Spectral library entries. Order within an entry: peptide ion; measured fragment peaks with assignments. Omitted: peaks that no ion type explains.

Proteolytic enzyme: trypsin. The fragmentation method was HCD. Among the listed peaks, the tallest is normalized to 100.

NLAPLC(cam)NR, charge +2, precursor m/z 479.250
peak(70.066, 37)[Imm-P] peak(86.097, 66)[Imm-L/I] peak(87.056, 4)[a1] peak(133.043, 4)[Imm-C(cam)] peak(141.102, 8)[AP-CO internal] peak(169.098, 3)[AP internal] peak(175.119, 10)[y1] peak(183.149, 9)[PL-CO internal]
peak(200.140, 76)[a2] peak(211.108, 18)[b2-NH3] peak(211.144, 4)[PL internal] peak(228.135, 57)[b2] peak(281.161, 5)[b3-H2O] peak(282.145, 14)[b3-NH3] peak(299.172, 20)[b3] peak(330.169, 29)[y5(2+)]
peak(432.167, 5)[y3-NH3] peak(449.192, 11)[y3] peak(562.277, 9)[y4] peak(642.303, 9)[y5-NH3] peak(659.330, 100)[y5] peak(713.340, 5)[y6-NH3] peak(730.367, 40)[y6]
How sure: 99%

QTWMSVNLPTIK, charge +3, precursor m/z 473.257
peak(101.071, 11)[a1] peak(104.054, 12)[Imm-M] peak(129.103, 27)[y1-H2O] peak(130.086, 20)[y1-NH3] peak(147.113, 43)[y1] peak(159.092, 61)[Imm-W] peak(171.113, 13)[PT-CO internal] peak(181.097, 28)[PT-H2O internal]
peak(187.144, 20)[TI-CO internal] peak(199.108, 22)[PT internal] peak(200.139, 19)[NL-CO internal] peak(212.104, 14)[b2-H2O] peak(214.118, 7)[VN internal] peak(215.139, 10)[TI internal] peak(228.135, 10)[NL internal] peak(229.652, 15)[y4(2+)]
peak(230.113, 16)[b2] peak(260.197, 35)[y2] peak(288.134, 7)[TW internal] peak(294.181, 21)[LPT-H2O internal] peak(312.193, 12)[LPT internal] peak(361.244, 17)[y3] peak(398.183, 12)[b3-H2O] peak(399.162, 12)[b3-NH3]
peak(416.193, 21)[b3] peak(440.288, 20)[y4-H2O] peak(458.297, 100)[y4] peak(547.236, 8)[b4] peak(571.381, 17)[y5] peak(616.256, 15)[b5-H2O] peak(668.395, 10)[y6-NH3] peak(685.425, 38)[y6]
How sure: 99%